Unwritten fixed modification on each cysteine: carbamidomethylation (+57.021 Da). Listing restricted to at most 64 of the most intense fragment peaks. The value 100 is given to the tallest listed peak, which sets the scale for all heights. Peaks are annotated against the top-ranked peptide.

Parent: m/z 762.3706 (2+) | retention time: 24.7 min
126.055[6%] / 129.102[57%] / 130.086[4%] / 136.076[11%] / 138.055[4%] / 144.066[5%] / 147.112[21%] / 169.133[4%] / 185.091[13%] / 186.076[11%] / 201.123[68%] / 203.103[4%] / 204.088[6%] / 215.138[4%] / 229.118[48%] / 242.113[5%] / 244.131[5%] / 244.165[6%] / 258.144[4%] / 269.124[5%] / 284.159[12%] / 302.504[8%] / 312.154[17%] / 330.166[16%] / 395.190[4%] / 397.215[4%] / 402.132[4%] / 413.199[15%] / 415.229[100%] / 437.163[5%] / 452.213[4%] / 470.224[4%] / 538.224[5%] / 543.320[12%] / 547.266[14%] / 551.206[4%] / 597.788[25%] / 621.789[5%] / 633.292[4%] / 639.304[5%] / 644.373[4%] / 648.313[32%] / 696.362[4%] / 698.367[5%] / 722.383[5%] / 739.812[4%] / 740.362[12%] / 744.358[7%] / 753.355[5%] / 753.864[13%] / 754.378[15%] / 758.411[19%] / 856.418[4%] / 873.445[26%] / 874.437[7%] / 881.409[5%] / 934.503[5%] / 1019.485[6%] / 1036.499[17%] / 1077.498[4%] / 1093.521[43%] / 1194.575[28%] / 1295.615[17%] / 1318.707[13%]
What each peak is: 129.10: y1-H2O, 130.09: y1-NH3, 136.08: immonium Y, 147.11: y1, 185.09: int. TT-H2O, 201.12: a2, 203.10: int. TT, 215.14: int. LT, 229.12: b2, 244.13: y2-NH3, 269.12: int. PGN, 312.15: b3-H2O, 330.17: b3, 413.20: b4-H2O, 415.23: y4, 437.16: int. TGYD, 470.22: b5-H2O, 543.32: y5, 547.27: y10^2, 597.79: y11^2, 633.29: b6-H2O, 639.30: y12-H2O^2, 644.37: y6, 648.31: y12^2, 753.36: parent-H2O^2, 753.86: parent-NH3^2, 758.41: y7, 856.42: y8-NH3, 873.45: y8, 1019.49: y9-NH3, 1036.50: y9, 1093.52: y10, 1194.58: y11, 1295.62: y12
Sequence: DLTTGYDNTKPGNK
Match confidence: confident
Chemical formula: C64H102N18O25
Calculated monoisotopic mass: 1522.7264 Da
Mass error: +0.2 ppm
Intensity explained: 78%
Cleavages seen: 10 of 13
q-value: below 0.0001
From protein: Phosphoglucomutase-2 (100117450, A0A7M7LLI5)
Species: Nasonia vitripennis
Residues whose order the peaks leave open: D1-L2, P11-N13

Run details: Taxon: Nasonia vitripennis. Digestion: trypsin. MS/MS acquired on Q Exactive HF.